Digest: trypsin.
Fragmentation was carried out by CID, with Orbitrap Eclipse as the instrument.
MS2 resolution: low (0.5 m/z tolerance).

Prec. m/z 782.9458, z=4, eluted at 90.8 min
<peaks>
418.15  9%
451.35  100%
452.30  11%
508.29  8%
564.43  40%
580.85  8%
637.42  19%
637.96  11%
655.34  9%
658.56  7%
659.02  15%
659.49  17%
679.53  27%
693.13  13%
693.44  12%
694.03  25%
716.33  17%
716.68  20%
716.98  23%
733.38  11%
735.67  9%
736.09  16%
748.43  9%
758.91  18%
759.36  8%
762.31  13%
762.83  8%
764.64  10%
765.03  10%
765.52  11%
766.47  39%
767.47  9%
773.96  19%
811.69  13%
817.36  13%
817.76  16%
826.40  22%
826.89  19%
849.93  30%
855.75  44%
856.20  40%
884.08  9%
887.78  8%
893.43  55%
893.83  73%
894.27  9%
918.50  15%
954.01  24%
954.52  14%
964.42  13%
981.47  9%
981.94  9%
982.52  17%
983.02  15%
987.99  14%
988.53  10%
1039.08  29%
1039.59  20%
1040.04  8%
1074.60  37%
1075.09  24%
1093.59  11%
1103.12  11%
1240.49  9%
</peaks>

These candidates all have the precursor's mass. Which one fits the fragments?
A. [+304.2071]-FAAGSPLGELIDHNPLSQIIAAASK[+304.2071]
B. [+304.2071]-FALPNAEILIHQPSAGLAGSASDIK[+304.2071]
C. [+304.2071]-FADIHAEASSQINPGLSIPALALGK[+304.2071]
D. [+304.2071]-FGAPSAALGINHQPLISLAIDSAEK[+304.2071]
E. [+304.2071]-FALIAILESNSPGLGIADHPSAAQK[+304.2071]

The answer is [+304.2071]-FALPNAEILIHQPSAGLAGSASDIK[+304.2071], option B.

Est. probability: 0.99
Labelled peaks: 451.35 -> y1, 564.43 -> y2, 679.53 -> y3, 733.38 -> b4, 748.43 -> y4-H2O, 762.83 -> b11++, 766.47 -> y4, 767.47 -> y4 13C, 826.89 -> b12++, 893.43 -> y24+++, 918.50 -> b6 or b14++, 954.01 -> b15++, 981.47 -> y7, 982.52 -> b16++, 1039.08 -> b17++, 1074.60 -> b18++, 1103.12 -> b19++